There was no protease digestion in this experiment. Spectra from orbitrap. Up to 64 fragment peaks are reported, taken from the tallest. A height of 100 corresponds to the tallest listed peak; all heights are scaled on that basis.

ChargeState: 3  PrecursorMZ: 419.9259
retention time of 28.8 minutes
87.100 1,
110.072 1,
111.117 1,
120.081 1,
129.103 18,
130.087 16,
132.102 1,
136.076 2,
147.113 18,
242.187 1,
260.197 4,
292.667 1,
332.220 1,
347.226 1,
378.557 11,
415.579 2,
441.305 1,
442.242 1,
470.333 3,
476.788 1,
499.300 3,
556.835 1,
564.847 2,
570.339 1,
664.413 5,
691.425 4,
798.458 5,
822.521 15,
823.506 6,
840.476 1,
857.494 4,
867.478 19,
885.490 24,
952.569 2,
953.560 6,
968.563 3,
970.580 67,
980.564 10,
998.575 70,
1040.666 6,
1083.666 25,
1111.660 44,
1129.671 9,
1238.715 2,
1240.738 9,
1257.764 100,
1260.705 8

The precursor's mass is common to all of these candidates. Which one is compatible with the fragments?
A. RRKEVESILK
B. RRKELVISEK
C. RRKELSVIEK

A. Counting the matched b and y ions gives 7 for A, 4 for B and 4 for C.

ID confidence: secure
Fragment annotation: 129.103 (y1-H2O) | 130.087 (y1-NH3) | 147.113 (y1) | 242.187 (y2-H2O) | 260.197 (y2) | 441.305 (b3) | 798.458 (b6) | 857.494 (a7) | 867.478 (b7-H2O) | 885.490 (b7) | 970.580 (a8) | 980.564 (b8-H2O) | 998.575 (b8) | 1083.666 (a9) | 1111.660 (b9) | 1257.764 (precursor)